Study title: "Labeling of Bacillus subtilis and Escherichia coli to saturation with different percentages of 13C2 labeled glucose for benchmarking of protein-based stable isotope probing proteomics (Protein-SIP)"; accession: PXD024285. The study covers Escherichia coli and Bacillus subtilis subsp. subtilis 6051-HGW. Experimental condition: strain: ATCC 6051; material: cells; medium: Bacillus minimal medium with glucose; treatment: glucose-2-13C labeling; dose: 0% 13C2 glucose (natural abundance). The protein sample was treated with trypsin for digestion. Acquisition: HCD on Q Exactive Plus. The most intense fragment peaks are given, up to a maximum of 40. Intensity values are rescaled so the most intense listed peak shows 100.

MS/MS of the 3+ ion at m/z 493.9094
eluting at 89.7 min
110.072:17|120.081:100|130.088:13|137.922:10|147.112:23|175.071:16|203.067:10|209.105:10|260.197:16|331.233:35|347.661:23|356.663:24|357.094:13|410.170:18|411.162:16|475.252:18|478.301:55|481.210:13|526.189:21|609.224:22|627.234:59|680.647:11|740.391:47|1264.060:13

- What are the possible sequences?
    DSAHDTIDFFALK, 0.99

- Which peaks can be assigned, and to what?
  m/z 147.112: y1
m/z 260.197: y2
m/z 331.233: y3
m/z 478.301: y4
m/z 740.391: y6
m/z 203.067: b2
m/z 411.162: b4
m/z 526.189: b5
m/z 627.234: b6
m/z 130.088: y1-NH3
m/z 609.224: b6-H2O
m/z 175.071: a2
m/z 209.105: int. AH
m/z 410.170: int. DFF
m/z 481.210: int. DFFA
m/z 110.072: H immonium
m/z 120.081: F immonium

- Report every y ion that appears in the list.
  y1, y2, y3, y4 and y6.